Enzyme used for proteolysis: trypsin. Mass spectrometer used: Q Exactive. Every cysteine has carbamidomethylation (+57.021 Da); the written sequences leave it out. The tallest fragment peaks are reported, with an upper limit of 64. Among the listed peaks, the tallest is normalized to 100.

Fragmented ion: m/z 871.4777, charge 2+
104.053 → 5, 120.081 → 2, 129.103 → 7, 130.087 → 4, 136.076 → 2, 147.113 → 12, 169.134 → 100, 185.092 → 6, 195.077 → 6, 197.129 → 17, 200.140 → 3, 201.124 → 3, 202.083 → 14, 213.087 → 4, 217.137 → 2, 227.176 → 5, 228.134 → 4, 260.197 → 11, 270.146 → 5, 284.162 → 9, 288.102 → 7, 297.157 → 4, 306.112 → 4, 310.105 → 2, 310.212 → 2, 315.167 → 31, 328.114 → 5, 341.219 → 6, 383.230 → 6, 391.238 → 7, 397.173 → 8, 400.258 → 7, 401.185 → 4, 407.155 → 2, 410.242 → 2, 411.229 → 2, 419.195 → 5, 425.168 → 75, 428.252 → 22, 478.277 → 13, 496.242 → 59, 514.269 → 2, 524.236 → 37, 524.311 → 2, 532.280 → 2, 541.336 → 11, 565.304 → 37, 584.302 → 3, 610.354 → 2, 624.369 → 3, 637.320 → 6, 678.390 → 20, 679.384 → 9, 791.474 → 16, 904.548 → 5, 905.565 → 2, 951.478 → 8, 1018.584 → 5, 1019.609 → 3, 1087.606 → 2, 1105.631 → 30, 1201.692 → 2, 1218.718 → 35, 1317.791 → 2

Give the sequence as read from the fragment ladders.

The precursor at m/z 871.4777, charge 2+, has a neutral mass of 1740.941 Da.

The y series is read from the C-terminus and starts from water plus a proton (19.018):
y1 147.113: +128.095 = K
y2 260.197: +113.084 = L/I
y3 391.238: +131.041 = M
y4 478.277: +87.039 = S
y5 565.304: +87.027 = S
y6 678.390: +113.086 = L/I
y7 791.474: +113.084 = L/I
y8 904.548: +113.074 = L/I
y9 1018.584: +114.036 = N
y10 1105.631: +87.047 = S
y11 1218.718: +113.087 = L/I
y12 1317.791: +99.073 = V
From the last y ion to the intact peptide (MH+): 424.16 = residues not identified by this step

b ladder from the N-terminus, baseline proton = 1.007:
b2 213.087: +212.080 = possibly D + P (order not shown)
b3 328.114: +115.027 = D
b4 425.168: +97.054 = P
b5 524.236: +99.068 = V
b6 637.320: +113.084 = L/I
b(n) 951.478: +314.158 = possibly K + W (order not shown)

The steps fix [212.080 Da]DPVLSNLLLSSMLK, where a mass stands for residues that they leave open. L is written for L/I.

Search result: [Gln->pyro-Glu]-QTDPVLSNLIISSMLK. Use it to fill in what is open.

Gap 212.080 -> [Gln->pyro-Glu]-QT (212.080)
The peptide's calculated mass is 1740.933 Da.

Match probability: 0.99
Peak annotations: 169.134 (internal-PV-CO); 425.168 (b4); 496.242 (a5); 524.236 (b5); 565.304 (y5); 1218.718 (y11); 315.167 (internal-LSN); 1105.631 (y10); 428.252 (internal-LSNL); 678.390 (y6); 197.129 (internal-PV); 791.474 (y7); 202.083 (internal-SN); 478.277 (y4); 147.113 (y1); 260.197 (y2); 397.173 (a4); 951.478 (b9); 129.103 (y1-H2O); 391.238 (y3); 288.102 (internal-SSM-H2O); 195.077 (b2-H2O); 637.320 (b6); 185.092 (a2); 341.219 (internal-NLI); 419.195 (internal-ISSM); 328.114 (b3); 104.053 (imm M); 904.548 (y8); 227.176 (internal-LI); 1018.584 (y9); 130.087 (y1-NH3); 228.134 (internal-NL); 306.112 (internal-SSM); 213.087 (b2); 297.157 (internal-LSN-H2O); 201.124 (internal-LS); 624.369 (internal-PVLSNL); 200.140 (internal-NL-CO); 310.212 (internal-PVL); 407.155 (b4-H2O); 310.105 (b3-H2O); 1317.791 (y12); 1201.692 (y11-NH3); 1087.606 (y10-H2O)